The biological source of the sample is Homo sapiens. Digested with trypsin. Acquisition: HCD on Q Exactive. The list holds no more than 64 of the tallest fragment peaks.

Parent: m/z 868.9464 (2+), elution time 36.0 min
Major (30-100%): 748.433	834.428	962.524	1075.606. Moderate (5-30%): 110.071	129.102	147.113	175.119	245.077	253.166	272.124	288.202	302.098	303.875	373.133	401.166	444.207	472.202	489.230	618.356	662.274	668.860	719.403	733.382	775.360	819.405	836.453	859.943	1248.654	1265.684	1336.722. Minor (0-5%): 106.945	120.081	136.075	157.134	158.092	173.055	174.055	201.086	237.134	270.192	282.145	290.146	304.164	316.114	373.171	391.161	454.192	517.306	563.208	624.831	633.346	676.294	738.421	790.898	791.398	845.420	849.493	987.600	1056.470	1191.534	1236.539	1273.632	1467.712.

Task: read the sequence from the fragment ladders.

Charge 2+ and m/z 868.9464 put the neutral mass of the precursor at 1735.878 Da.

From the C-terminus, the y series, with water plus one proton (19.018) as its origin:
y1 175.119: +156.101 = R
y2 288.202: +113.083 = L/I
y ion 517.306: +229.104 = possibly Q + T
y ion 618.356: +101.050 = T
y ion 719.403: +101.047 = T
y ion 834.428: +115.025 = D
y ion 962.524: +128.096 = K
y ion 1075.606: +113.082 = L/I
y ion 1265.684: +190.078 = W(+3.99)
y ion 1336.722: +71.038 = A
Last y -> MH+ (whole peptide): 400.16 = unidentified residues

b ladder, read from the N-terminal end, beginning with a proton (1.007):
b ion 272.124: +271.117 = possibly D + R
b ion 401.166: +129.042 = E
b ion 472.202: +71.036 = A
b ion 662.274: +190.072 = W(+3.99)
b ion 775.360: +113.086 = L/I

The steps fix [271.117]EAW(kyn)LKDTT[229.104]LR, where a mass stands for residues that they leave open. L is written for L/I.

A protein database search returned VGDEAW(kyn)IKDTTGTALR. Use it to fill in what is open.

271.117 Da is VGD, whose residues add up to 271.117.
229.104 Da is GTA, whose residues add up to 229.106.
Its calculated mass is 1735.874 Da, and the precursor gives 1735.878.

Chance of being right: 90%
Annotation:
129.102 a2
158.092 y1-NH3
173.055 internal GD
175.119 y1
201.086 internal EA
245.077 internal DE
270.192 y2-H2O
272.124 b3
288.202 y2
302.098 internal GDE
304.164 internal W(kyn)I
316.114 internal DEA
373.133 internal GDEA
373.171 a4
391.161 internal EAW(kyn)
401.166 b4
444.207 a5
454.192 b5-H2O
472.202 b5
517.306 y5
618.356 y6
624.831 y11-NH3^2
633.346 y11^2
662.274 b6
668.860 y12^2
719.403 y7
733.382 y13^2
775.360 b7
790.898 y14^2
791.398 y14^2 iso1
819.405 y15^2
834.428 y8
859.943 precursor-H2O^2
962.524 y9
1075.606 y10
1248.654 y11-NH3
1265.684 y11
1336.722 y12